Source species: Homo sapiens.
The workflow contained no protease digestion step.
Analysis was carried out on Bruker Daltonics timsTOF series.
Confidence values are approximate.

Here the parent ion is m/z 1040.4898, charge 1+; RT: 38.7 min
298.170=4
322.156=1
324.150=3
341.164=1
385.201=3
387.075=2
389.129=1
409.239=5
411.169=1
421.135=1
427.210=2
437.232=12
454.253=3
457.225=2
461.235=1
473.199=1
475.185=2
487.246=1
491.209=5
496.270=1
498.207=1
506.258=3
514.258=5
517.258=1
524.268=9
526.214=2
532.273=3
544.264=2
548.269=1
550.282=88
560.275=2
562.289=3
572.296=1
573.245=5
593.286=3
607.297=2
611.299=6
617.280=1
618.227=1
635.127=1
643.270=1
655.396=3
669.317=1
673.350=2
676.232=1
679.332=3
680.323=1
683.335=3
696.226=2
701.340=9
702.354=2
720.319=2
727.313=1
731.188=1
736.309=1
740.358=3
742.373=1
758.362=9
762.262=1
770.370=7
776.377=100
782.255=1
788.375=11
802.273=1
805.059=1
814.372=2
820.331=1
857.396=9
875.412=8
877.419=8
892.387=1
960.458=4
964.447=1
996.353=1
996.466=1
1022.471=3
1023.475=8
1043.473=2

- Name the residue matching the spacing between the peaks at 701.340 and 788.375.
  The distance between the peaks is 87.035, which fits the residue mass of serine (S), 87.032.

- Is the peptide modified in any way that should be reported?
  No modifications to list.

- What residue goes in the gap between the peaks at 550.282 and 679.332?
  The interval measures 129.050 and matches glutamate (E), residue mass 129.043.

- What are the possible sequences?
  YTPEPLSSF
How sure: 99%

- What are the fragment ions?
  y5+ at 550.282; y6+ at 679.332; y7+ at 776.377; y8+ at 877.419; b4+ at 491.209; b6+ at 701.340; b7+ at 788.375; b8+ at 875.412; y5-H2O+ at 532.273; y7-H2O+ at 758.362; b4-H2O+ at 473.199; b6-H2O+ at 683.335; b7-H2O+ at 770.370; b8-H2O+ at 857.396; a6+ at 673.350; precursor-H2O+ at 1022.471; precursor-NH3+ at 1023.475; internal PLS at 298.170; internal PEP at 324.150; internal PLSS at 385.201; internal EPLS at 427.210; internal PEPL at 437.232; internal PEPLS at 524.268; internal PEPLSS at 611.299; b6+ 13C at 702.354

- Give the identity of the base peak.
  The ion y7+ gives the peak at m/z 776.377; it corresponds to the last 7 residues (PEPLSSF), charge 1+.